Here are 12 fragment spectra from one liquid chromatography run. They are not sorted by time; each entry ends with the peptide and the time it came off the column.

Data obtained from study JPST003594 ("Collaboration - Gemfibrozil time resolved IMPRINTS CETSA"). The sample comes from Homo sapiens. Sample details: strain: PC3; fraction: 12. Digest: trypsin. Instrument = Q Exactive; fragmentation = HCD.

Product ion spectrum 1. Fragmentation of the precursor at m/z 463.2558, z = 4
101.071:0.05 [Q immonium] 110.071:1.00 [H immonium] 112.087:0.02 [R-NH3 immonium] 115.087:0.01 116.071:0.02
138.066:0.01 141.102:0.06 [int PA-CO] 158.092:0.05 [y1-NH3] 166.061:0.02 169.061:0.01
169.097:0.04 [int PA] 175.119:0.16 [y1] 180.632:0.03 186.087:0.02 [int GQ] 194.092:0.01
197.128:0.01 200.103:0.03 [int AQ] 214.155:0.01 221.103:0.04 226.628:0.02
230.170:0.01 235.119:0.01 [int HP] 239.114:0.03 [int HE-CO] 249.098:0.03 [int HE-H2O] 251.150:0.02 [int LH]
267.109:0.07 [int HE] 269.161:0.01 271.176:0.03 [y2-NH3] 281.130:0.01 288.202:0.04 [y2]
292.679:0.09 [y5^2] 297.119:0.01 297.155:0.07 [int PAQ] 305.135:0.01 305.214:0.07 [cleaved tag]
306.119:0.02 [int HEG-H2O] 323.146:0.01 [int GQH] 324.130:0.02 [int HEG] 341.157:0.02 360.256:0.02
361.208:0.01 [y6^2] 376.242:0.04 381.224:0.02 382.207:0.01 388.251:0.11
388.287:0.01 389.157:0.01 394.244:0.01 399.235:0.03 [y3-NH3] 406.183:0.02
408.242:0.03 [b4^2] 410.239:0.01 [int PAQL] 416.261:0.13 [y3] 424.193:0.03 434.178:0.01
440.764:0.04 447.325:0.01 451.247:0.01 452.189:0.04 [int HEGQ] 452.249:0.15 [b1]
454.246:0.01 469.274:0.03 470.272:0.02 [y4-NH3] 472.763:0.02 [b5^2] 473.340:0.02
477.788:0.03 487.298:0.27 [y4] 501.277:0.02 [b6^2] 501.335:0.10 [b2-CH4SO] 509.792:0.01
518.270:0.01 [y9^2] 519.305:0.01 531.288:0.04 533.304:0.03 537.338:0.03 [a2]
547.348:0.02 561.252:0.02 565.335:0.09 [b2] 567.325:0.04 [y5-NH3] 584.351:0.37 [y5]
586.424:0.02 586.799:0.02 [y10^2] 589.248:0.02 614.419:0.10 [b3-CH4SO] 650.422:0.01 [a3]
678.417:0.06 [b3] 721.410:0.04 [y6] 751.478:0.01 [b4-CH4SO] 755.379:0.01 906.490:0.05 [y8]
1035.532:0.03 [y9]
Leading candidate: (tmtpro)-M(ox)LLHEGQHPAQLR
P(correct): 99%
Eluted at 29.9 min

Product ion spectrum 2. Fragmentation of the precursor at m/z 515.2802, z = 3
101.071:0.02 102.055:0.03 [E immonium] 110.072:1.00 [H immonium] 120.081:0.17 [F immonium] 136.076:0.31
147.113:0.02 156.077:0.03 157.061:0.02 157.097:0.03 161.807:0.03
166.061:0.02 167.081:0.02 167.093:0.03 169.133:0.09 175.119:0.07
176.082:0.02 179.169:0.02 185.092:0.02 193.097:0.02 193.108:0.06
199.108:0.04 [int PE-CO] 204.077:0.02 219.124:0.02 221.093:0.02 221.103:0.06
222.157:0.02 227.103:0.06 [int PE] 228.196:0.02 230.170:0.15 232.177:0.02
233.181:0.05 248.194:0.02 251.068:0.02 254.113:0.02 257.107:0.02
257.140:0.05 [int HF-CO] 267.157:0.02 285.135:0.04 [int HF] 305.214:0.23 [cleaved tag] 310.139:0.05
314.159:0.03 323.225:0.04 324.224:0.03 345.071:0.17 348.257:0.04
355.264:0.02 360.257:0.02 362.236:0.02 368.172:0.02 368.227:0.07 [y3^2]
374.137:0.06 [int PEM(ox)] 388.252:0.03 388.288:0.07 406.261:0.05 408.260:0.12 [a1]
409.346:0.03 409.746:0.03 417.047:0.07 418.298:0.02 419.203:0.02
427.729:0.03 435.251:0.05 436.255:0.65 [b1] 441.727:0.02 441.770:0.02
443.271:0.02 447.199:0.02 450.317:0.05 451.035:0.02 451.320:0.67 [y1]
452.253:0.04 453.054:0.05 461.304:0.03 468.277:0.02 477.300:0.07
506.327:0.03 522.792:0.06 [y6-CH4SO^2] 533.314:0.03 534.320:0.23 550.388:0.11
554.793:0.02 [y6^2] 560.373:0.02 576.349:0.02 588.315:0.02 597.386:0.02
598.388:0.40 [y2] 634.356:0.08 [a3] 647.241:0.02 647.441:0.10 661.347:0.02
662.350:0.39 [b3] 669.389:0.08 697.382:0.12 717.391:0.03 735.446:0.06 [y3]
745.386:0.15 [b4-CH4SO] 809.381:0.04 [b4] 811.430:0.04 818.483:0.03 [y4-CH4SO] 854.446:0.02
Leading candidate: (tmtpro)-MPEM(ox)HFK(tmtpro)
P(correct): 99%
Eluted at 37.3 min

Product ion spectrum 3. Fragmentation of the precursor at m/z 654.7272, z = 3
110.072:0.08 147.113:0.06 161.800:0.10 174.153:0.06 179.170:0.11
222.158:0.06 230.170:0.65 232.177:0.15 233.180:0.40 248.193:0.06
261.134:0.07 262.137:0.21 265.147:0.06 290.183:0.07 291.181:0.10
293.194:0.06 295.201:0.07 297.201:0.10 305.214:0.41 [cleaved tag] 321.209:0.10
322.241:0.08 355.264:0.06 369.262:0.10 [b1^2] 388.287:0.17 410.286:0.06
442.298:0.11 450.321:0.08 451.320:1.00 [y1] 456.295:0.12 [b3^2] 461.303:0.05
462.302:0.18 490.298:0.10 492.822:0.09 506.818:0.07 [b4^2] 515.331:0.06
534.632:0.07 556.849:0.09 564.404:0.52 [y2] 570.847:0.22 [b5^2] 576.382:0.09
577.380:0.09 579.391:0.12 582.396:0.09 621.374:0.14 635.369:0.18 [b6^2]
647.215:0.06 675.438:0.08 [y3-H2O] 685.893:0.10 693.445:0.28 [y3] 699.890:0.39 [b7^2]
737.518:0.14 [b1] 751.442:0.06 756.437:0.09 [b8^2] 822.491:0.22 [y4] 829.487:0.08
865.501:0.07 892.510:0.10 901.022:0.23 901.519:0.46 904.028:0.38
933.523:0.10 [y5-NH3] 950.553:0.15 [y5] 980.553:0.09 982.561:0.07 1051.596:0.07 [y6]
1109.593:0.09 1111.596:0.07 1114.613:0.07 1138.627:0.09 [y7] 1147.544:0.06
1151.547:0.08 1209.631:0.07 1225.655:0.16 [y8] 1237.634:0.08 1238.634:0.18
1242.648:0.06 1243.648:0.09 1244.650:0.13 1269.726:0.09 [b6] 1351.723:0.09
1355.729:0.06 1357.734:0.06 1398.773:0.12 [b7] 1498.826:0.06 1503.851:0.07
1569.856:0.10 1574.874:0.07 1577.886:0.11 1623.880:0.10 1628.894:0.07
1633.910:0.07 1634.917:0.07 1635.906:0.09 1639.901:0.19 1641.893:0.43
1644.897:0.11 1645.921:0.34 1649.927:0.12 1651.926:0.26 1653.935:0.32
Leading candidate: (tmtpro)-K(tmtpro)SSTQEEIK(tmtpro)
P(correct): 99%
Eluted at 32.7 min

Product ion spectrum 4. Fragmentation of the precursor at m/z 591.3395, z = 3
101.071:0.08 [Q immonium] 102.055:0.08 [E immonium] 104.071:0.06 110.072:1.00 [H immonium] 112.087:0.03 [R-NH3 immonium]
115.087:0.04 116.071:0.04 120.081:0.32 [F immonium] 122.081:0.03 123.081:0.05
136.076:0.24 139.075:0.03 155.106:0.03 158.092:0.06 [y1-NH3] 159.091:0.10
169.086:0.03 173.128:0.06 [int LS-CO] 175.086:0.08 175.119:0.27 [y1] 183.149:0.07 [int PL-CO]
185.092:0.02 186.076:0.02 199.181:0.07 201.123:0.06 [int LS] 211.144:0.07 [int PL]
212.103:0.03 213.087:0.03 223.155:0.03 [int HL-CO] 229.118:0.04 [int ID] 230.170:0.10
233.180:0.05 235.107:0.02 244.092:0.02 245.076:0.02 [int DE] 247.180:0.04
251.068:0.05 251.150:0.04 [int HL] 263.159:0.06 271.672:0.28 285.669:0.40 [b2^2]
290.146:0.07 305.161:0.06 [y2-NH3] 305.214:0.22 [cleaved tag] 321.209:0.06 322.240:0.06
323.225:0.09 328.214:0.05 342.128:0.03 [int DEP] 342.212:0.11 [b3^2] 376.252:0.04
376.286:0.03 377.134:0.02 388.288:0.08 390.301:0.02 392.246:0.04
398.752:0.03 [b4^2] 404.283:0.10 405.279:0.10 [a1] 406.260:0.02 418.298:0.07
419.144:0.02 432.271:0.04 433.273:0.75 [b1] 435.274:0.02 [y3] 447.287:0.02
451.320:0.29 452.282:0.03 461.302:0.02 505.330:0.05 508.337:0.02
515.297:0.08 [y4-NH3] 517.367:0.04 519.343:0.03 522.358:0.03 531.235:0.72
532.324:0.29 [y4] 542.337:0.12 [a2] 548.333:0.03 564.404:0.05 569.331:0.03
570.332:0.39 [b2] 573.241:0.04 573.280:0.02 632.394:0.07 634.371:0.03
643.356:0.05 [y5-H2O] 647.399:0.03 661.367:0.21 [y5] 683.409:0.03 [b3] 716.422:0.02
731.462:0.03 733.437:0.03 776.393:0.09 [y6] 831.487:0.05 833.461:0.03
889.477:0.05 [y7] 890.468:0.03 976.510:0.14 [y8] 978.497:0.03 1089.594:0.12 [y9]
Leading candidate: (tmtpro)-QHLLSIDEPLFR
P(correct): 99%
Eluted at 54.6 min

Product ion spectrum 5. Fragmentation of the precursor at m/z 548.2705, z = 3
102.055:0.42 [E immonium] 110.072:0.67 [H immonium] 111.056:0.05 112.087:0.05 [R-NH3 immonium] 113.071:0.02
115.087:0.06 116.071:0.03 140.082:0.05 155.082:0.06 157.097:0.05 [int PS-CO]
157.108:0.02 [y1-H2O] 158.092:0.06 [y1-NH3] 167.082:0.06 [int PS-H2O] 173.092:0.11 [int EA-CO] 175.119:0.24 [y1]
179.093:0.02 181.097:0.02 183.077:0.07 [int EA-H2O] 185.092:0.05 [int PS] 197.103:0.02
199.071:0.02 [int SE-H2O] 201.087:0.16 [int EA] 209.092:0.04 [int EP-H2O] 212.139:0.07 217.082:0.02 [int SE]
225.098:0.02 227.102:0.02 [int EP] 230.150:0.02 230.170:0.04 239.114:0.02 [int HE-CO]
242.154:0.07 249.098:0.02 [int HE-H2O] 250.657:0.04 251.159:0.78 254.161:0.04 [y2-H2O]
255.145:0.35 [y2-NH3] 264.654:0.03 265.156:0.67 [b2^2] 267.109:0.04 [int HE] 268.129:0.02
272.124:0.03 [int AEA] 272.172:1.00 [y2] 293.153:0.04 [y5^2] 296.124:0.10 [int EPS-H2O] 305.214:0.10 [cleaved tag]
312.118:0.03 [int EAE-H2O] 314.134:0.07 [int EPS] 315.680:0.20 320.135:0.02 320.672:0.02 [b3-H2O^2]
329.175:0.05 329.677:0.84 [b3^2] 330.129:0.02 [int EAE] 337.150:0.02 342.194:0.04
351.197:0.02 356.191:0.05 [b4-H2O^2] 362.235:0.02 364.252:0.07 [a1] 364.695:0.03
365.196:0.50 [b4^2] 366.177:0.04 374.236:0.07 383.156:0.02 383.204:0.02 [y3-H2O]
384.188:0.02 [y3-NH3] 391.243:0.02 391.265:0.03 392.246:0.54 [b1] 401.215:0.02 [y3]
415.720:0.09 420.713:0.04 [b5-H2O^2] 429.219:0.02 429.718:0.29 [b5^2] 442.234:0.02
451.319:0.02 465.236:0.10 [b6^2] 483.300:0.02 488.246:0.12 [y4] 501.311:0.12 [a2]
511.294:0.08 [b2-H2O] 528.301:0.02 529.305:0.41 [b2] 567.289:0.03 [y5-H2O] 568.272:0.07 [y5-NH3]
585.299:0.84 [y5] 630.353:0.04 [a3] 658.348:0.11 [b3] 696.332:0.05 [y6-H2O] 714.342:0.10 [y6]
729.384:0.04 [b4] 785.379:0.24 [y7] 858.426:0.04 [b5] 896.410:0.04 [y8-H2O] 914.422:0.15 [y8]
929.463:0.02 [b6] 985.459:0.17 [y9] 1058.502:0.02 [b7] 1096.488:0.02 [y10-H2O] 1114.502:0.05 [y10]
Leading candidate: (tmtpro)-SHEAEAEPSEPR
P(correct): 99%
Eluted at 20.4 min

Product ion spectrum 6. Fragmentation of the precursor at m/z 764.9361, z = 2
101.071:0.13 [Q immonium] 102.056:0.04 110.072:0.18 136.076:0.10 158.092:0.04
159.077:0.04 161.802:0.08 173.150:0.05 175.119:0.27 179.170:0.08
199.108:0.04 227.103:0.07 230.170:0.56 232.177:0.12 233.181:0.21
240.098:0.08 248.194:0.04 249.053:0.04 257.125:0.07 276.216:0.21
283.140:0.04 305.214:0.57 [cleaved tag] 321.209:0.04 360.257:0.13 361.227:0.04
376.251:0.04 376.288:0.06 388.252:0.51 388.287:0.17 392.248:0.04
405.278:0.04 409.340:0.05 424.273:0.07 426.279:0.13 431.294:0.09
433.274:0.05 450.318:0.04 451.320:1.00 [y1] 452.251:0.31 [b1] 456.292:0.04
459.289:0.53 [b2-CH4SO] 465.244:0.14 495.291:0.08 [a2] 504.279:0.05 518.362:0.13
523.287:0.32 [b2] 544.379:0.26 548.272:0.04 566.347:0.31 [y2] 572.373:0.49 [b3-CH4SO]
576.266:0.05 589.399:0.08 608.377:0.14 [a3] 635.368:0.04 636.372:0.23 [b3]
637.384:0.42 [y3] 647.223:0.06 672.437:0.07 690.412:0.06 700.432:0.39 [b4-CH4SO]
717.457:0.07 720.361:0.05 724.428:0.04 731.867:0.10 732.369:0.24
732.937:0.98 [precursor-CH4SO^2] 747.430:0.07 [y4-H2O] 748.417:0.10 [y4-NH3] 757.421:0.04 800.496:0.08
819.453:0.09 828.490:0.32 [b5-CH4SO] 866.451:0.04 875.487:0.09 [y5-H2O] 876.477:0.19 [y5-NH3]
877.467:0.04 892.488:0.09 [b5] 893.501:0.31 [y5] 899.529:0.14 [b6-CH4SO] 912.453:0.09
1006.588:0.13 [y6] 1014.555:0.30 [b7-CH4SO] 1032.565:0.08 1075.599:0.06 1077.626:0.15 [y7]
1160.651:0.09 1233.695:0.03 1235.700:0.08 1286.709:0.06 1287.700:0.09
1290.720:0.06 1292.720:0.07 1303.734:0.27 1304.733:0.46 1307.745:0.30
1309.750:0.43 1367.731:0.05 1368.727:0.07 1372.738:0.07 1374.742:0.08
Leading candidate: (tmtpro)-M(ox)AIQQADK(tmtpro)
P(correct): 99%
Eluted at 33.6 min

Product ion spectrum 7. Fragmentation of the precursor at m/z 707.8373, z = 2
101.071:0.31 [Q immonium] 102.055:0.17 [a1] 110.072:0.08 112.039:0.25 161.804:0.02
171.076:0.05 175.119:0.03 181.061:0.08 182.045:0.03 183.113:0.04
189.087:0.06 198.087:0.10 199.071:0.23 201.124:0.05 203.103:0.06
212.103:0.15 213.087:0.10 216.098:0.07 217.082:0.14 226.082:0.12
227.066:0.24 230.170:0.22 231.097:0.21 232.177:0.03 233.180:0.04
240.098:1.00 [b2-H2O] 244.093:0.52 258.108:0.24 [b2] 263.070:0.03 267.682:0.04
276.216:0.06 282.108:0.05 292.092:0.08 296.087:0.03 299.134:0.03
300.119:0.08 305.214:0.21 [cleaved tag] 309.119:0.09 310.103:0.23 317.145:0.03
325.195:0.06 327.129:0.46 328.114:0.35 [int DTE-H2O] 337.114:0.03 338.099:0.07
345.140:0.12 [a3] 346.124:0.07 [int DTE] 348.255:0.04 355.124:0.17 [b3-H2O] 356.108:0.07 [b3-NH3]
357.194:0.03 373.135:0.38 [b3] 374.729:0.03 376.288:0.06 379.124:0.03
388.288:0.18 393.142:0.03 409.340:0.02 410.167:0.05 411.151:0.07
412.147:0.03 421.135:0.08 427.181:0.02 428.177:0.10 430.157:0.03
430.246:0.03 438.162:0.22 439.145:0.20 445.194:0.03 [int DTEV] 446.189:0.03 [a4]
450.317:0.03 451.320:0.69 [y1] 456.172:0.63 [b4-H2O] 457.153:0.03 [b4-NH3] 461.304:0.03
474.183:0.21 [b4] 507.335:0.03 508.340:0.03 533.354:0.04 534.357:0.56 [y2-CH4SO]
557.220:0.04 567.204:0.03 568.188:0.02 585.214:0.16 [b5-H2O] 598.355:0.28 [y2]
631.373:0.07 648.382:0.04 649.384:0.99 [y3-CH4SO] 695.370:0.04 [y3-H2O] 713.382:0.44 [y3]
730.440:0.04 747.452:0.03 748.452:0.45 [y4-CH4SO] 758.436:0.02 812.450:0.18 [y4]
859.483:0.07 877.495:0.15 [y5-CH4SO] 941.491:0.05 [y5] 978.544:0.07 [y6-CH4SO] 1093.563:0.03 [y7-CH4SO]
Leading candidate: (ac)-SQDTEVDM(ox)K(tmtpro)
P(correct): 99%
Eluted at 35.9 min

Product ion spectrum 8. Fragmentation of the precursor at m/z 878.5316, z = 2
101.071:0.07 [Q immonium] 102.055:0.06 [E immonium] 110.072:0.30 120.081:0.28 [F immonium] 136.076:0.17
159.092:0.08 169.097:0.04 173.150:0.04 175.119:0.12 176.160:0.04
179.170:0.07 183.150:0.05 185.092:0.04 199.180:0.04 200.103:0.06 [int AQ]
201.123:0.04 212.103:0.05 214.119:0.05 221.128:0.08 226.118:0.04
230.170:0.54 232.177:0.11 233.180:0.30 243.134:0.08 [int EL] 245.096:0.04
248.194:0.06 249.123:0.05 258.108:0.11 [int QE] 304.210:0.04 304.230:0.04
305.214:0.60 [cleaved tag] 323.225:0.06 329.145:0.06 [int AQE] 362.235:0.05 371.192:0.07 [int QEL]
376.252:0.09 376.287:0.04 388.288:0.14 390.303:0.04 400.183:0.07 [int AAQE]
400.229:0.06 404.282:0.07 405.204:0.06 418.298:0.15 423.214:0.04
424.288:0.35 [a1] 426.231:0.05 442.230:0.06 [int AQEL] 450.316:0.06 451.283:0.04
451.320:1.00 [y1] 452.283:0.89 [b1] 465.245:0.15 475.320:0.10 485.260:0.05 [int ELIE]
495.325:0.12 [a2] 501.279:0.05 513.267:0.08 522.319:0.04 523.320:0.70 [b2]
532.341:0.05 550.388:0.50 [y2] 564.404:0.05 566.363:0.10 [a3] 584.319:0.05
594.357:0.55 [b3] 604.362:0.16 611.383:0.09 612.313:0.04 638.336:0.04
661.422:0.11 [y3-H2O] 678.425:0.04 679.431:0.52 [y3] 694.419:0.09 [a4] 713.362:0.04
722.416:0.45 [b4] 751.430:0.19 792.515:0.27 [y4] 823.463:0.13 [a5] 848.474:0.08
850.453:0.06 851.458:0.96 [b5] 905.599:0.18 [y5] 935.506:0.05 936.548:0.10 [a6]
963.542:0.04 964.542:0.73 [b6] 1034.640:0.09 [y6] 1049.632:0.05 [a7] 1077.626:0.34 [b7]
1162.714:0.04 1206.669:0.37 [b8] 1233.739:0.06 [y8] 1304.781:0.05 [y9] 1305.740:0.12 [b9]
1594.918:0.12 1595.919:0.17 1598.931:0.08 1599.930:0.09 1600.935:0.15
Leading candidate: (tmtpro)-FAAQELIEVK(tmtpro)
P(correct): 99%
Eluted at 60.8 min

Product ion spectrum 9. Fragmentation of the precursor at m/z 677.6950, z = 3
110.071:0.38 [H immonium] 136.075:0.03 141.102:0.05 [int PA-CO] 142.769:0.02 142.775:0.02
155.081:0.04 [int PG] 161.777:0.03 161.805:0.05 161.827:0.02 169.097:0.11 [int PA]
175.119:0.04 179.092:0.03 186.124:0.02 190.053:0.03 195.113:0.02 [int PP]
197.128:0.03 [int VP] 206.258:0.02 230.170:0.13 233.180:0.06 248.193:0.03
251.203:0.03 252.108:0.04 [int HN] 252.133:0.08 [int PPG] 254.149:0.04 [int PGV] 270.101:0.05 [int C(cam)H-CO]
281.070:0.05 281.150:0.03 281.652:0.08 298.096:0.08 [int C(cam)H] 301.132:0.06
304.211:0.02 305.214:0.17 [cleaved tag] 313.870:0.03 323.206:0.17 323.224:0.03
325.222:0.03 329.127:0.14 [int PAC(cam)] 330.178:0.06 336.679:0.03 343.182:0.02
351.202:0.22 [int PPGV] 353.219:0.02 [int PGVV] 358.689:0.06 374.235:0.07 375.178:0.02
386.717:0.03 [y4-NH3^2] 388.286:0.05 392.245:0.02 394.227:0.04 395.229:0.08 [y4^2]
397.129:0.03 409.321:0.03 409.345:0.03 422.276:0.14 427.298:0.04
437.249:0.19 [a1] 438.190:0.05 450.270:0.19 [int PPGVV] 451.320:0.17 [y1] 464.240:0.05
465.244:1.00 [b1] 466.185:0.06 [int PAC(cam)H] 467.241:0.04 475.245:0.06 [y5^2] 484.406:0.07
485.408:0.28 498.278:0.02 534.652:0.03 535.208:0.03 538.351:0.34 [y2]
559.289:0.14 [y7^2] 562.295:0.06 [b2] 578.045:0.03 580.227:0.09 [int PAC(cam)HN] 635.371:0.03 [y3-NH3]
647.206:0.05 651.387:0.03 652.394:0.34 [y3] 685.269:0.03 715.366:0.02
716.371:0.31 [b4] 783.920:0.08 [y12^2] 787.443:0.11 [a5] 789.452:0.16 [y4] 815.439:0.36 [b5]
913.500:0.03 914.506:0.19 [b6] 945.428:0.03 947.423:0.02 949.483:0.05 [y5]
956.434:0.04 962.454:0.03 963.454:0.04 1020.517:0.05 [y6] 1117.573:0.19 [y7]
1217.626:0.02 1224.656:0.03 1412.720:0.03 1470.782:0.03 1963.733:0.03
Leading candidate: (tmtpro)-C(cam)PPGVVPAC(cam)HNSK(tmtpro)
P(correct): 99%
Eluted at 33.8 min

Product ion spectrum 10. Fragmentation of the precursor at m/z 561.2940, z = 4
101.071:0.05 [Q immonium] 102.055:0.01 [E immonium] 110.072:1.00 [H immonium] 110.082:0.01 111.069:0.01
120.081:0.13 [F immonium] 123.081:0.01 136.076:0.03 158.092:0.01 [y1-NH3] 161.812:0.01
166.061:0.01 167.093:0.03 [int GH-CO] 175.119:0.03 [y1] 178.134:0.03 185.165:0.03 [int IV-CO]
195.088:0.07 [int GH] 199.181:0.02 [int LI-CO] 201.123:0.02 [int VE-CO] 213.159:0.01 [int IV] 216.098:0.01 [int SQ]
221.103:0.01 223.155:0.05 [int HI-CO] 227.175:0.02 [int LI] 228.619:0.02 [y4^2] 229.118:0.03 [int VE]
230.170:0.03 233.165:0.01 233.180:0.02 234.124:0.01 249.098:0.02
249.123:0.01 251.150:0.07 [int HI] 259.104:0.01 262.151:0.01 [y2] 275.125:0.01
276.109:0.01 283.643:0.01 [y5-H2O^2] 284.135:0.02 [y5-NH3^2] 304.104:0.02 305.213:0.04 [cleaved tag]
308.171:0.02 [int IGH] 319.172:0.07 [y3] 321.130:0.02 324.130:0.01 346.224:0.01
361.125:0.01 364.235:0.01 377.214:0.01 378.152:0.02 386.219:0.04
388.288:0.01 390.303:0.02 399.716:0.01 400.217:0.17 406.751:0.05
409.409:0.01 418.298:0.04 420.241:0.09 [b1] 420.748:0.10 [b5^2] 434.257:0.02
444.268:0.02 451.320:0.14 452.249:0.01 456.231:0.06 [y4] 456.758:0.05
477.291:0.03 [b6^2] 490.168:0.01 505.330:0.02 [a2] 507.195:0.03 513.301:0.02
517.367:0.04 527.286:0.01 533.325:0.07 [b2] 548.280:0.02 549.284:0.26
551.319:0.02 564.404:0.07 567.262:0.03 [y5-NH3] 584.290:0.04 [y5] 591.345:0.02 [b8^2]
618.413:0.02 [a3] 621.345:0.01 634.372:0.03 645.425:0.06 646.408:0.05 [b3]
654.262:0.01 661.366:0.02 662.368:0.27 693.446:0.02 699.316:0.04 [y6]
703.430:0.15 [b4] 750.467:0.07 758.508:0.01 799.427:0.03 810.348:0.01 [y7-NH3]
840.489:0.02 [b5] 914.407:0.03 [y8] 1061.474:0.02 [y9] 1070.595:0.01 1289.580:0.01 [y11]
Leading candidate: (tmtpro)-DLIGHIVEFSQDQHGSR
P(correct): 99%
Eluted at 51.0 min

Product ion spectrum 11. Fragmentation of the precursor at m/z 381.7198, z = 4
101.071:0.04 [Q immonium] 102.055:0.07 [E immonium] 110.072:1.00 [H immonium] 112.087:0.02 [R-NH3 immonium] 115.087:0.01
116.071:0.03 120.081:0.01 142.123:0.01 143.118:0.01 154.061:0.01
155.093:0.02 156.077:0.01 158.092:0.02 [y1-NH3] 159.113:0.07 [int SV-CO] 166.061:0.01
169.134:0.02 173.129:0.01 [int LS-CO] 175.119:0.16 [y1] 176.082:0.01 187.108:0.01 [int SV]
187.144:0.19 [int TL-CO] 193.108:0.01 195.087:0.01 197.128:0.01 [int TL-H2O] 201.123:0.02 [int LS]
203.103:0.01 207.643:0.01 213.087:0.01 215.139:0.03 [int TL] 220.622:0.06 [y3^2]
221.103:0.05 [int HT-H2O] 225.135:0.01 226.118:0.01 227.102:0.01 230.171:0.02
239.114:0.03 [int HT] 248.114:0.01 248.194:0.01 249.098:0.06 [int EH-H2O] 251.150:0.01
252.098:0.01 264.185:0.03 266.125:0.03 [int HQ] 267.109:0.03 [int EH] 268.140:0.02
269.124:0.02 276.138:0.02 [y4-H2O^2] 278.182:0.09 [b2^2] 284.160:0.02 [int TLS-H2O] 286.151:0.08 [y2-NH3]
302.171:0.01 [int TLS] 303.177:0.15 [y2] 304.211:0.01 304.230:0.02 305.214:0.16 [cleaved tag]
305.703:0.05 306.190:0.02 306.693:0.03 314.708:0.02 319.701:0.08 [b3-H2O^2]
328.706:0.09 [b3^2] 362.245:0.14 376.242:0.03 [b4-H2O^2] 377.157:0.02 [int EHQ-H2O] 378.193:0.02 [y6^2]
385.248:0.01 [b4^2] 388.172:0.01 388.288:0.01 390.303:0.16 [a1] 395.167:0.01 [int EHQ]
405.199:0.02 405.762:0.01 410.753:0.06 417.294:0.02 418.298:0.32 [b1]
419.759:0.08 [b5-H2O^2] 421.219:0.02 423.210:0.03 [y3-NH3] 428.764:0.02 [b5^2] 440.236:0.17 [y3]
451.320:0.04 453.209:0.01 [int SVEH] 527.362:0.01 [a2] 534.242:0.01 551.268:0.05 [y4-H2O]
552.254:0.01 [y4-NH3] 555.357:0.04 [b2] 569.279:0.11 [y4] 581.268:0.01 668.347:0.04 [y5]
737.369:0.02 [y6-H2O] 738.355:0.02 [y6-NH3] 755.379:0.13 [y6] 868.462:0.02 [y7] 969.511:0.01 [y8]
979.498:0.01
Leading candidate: (tmtpro)-LHTLSVEHQR
P(correct): 99%
Eluted at 27.0 min

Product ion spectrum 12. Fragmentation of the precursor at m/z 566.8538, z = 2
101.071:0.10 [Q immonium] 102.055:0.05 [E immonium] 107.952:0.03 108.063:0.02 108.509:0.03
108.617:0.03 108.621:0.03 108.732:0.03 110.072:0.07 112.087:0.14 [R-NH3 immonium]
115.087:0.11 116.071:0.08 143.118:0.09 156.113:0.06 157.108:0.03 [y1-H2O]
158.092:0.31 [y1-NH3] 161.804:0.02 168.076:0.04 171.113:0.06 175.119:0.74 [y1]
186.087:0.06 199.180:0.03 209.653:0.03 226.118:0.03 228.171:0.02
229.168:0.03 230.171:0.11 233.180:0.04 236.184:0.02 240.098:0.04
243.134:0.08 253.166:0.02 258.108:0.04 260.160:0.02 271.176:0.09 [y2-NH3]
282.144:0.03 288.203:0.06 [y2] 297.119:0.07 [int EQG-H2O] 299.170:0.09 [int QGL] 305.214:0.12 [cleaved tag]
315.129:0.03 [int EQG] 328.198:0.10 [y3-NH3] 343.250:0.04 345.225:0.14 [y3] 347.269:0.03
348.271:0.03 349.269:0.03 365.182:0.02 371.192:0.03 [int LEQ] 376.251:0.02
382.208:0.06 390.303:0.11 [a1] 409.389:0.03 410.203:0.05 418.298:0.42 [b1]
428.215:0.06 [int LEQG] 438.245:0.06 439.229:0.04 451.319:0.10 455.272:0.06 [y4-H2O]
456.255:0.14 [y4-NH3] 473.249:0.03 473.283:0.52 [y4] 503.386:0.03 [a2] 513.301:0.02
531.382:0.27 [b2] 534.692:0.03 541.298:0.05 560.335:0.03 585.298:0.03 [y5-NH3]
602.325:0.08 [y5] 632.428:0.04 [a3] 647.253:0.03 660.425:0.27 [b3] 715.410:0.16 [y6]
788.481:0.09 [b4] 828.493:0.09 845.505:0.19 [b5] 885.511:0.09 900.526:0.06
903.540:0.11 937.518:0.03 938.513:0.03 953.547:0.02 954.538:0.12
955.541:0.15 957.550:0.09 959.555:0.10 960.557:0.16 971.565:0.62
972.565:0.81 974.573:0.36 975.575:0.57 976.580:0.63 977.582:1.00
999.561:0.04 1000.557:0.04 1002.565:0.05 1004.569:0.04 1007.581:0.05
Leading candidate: (tmtpro)-LLEQGLR
P(correct): 85%
Also possible: (tmtpro)-LLEQGIR (prob. 15%)
Leucine and isoleucine cannot be told apart here.
Eluted at 46.0 min